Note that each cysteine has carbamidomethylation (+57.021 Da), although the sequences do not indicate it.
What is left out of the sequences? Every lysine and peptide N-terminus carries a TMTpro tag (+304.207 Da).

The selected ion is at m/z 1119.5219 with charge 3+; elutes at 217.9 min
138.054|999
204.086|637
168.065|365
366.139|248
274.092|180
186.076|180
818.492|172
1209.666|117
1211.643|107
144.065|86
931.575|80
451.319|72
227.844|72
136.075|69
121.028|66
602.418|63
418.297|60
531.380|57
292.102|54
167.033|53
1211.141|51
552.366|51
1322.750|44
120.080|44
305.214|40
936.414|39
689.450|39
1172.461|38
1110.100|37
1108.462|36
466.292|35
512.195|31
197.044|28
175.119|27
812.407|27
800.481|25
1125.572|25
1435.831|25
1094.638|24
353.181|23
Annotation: 120.080 imm. F; 136.075 imm. Y; 175.119 y1+; 305.214 intact tag; 418.297 b1+; 531.380 b2+; 602.418 b3+; 689.450 b4+; 800.481 b5-H2O+; 818.492 b5+; 931.575 b6+; 936.414 y8-CH4SO+; 1094.638 b7+; 1108.462 y10-CH4SO+; 1172.461 y10+; 1209.666 b8+; 1322.750 b9+; 1435.831 b10+
Putative IDs:
1. LLASEIYDILQSSNM(ox)ADGDSFNEM(ox)NSR | strong, 90%
Formula: C134[13C]7H223N35[15N]2O53S2
Bonds covered: 12 of 26
Protein's organism: Homo sapiens
Stretches of unproven order: Q11-D17, G18-S26

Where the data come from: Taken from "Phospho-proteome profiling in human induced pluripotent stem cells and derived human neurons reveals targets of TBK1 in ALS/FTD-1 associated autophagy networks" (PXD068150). The biological source of the sample is Homo sapiens. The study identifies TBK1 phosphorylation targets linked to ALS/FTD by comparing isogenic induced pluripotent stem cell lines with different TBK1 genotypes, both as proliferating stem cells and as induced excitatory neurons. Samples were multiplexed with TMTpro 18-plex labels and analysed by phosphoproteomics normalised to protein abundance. The sample: method: TMTpro 18-plex, Orbitrap HCD MS2. Enzyme used for proteolysis: trypsin. Frag. method: HCD.